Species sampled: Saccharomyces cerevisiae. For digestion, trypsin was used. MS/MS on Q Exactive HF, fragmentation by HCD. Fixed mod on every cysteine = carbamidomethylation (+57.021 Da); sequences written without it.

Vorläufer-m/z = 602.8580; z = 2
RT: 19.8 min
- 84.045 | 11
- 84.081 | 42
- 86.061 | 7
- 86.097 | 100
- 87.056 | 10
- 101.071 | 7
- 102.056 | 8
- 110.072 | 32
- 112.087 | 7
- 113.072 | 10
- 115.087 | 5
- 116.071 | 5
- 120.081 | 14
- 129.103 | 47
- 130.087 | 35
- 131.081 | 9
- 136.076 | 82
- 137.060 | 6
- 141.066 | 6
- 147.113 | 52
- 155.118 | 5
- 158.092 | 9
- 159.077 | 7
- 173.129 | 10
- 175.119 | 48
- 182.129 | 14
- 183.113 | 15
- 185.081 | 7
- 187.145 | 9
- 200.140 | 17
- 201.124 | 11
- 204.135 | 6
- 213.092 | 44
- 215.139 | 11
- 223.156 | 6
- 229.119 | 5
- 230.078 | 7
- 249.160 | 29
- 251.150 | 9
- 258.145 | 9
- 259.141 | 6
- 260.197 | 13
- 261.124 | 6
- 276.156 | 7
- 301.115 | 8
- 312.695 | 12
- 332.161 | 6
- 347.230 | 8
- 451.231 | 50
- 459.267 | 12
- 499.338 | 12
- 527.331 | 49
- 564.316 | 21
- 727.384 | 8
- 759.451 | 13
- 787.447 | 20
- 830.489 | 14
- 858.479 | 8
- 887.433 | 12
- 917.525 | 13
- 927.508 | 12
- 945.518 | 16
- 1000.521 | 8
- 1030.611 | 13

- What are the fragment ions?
  y1 +K 147.113 | y2 +L 260.197 | y3 +S 347.230 | b5 527.331 | b6^2+ +P 312.695 | b7 +Y 787.447 | b8 +A 858.479 | b9 +S 945.518 | y1-H2O 129.103 | y1-NH3 130.087 | b9-H2O 927.508 | a5 499.338 | a7 759.451 | a8 830.489 | a9 917.525 | int. VAS 258.145 | int. PYA 332.161 | Imm-K-NH3 84.081 | Imm-L/I 86.097 | Imm-R-NH3 112.087 | Imm-Y 136.076

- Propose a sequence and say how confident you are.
  1) RVASLPYASLK: near certain, 99%

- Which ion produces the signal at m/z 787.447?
  Identity of m/z 787.447: b7 - the first 7 residues (RVASLPY), charge 1+.

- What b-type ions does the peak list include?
  b5, b6, b7, b8 and b9.

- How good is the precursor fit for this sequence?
  m/z calculated: 602.8561. Resulting error: +3.2 ppm.

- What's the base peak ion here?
  The signal at m/z 86.097 corresponds to Imm-L/I, namely the immonium ion of leucine or isoleucine.